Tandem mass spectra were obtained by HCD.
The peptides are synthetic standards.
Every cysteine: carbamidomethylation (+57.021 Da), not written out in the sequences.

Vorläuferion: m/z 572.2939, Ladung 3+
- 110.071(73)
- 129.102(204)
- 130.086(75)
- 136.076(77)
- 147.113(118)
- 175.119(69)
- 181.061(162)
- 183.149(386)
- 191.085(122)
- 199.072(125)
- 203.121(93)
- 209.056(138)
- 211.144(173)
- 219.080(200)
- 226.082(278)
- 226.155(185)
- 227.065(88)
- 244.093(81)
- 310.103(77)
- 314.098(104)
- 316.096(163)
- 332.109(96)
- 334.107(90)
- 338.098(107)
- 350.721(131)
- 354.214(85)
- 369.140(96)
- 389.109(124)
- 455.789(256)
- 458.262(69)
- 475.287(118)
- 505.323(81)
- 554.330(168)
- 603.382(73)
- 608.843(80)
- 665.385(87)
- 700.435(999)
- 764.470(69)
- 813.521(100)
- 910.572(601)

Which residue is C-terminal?
Lysine (K)

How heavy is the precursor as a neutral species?
It is 1713.860 Da, since (m/z − 1.00728) × 3 gives that value.

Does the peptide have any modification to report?
Modifications to report: none.

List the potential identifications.
ENEDSMVPLPKQSLK
Conf.: high, 99%

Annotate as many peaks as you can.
{"129.102": "y1-H2O+", "130.086": "y1-NH3+", "147.113": "y1+", "183.149": "internal-PL-CO", "191.085": "internal-SM-CO", "211.144": "internal-PL", "219.080": "internal-SM", "226.082": "b2-H2O+", "226.155": "internal-PK", "227.065": "b2-NH3+", "244.093": "b2+", "314.098": "internal-EDS-H2O", "316.096": "internal-DSM-H2O", "332.109": "internal-EDS", "334.107": "internal-DSM", "350.721": "y6++", "354.214": "internal-PKQ", "455.789": "y8++", "458.262": "y4-NH3+", "475.287": "y4+", "505.323": "y9++", "554.330": "internal-PKQSL", "603.382": "y5+", "700.435": "y6+", "813.521": "y7+", "910.572": "y8+"}

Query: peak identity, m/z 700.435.
Peak at m/z 700.435, assigned y6+: the last 6 residues (PKQSLK), charge 1+.

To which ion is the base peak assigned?
The peak at m/z 700.435 is y6+: the last 6 residues (PKQSLK), charge 1+.

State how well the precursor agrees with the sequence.
The theoretical m/z is 572.2942, which gives an error of -0.5 ppm.

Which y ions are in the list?
y1, y4, y5, y6, y7, y8 and y9.